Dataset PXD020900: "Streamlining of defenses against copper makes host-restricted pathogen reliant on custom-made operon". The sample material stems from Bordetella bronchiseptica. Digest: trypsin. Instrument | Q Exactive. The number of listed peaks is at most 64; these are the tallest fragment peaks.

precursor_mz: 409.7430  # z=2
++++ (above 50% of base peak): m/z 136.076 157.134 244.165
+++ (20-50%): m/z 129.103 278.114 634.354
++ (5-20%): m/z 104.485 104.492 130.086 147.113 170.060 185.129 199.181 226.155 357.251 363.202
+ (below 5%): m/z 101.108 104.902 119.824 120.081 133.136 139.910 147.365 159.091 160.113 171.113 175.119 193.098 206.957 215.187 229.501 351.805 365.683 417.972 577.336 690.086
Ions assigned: imm K 101.108 | y1-H2O 129.103 | y1-NH3 130.086 | imm Y 136.076 | y1 147.113 | a2 157.134 | internal LG 171.113 | b2 185.129 | y2-H2O 226.155 | y2 244.165 | internal GGY 278.114 | y3 357.251 | y5 577.336 | y6 634.354
Best match: ALGGYLPK
Posterior probability: 0.99
Theoretical neutral mass: 817.4698 Da
Precursor mass error: +2.0 ppm
Explained intensity: 82%
Bonds covered: 5 of 7
From protein: Pyruvate dehydrogenase E1 component (aceE, A0ABR4RFW5)
Residues whose order the peaks leave open: A1-L2, G4-Y5